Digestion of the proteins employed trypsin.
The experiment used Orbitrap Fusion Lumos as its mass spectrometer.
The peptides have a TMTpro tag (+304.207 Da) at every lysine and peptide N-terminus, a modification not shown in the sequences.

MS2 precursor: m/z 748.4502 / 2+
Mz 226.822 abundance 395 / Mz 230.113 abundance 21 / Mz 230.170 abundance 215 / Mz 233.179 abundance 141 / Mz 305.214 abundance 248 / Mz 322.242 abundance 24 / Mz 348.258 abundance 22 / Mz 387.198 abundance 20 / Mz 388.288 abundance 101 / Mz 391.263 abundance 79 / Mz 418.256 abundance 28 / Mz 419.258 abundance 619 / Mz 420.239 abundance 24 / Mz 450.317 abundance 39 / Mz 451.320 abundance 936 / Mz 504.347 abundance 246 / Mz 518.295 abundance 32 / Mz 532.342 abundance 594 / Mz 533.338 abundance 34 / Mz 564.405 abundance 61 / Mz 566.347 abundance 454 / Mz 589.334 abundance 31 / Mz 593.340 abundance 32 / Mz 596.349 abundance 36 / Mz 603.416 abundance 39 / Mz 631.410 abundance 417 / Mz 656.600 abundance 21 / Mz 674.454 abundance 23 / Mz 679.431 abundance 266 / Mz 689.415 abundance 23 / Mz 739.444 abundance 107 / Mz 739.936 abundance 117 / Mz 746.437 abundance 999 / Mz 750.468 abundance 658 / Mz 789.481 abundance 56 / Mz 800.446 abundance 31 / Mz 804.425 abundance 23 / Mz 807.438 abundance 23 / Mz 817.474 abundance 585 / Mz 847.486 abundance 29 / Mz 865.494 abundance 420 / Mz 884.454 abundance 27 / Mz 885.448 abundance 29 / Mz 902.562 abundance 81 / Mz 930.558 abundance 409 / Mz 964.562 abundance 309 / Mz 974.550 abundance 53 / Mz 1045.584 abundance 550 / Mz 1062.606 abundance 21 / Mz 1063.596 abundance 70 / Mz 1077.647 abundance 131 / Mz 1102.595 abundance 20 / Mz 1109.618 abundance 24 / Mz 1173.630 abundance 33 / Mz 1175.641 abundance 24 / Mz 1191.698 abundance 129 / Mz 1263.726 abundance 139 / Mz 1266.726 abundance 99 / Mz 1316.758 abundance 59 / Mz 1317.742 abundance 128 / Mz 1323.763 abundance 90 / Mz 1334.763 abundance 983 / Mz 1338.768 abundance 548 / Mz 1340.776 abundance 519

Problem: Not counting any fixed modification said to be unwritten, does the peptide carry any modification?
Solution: No.

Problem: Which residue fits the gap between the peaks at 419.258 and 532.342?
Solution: The interval measures 113.084 and matches leucine or isoleucine (L/I), residue mass 113.084.

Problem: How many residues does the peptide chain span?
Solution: 8 residues long.

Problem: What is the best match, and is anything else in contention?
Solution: {"NIVDAIDK": "high, 99%"}

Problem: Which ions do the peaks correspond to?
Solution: y1 = 451.320, y2 = 566.347, y3 = 679.431, y4 = 750.468, y5 = 865.494, y6 = 964.562, y7 = 1077.647, b1 = 419.258, b2 = 532.342, b3 = 631.410, b4 = 746.437, b5 = 817.474, b6 = 930.558, b7 = 1045.584, y5-H2O = 847.486, b5-NH3 = 800.446, a1 = 391.263, a2 = 504.347, a3 = 603.416, a5 = 789.481, a6 = 902.562, precursor-H2O^2 = 739.444, precursor-NH3^2 = 739.936, cleaved tag = 305.214

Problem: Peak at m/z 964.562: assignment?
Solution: That peak, m/z 964.562, is y6: the last 6 residues (VDAIDK), charge 1+.

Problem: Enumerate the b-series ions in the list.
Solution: b1, b2, b3, b4, b5, b6 and b7.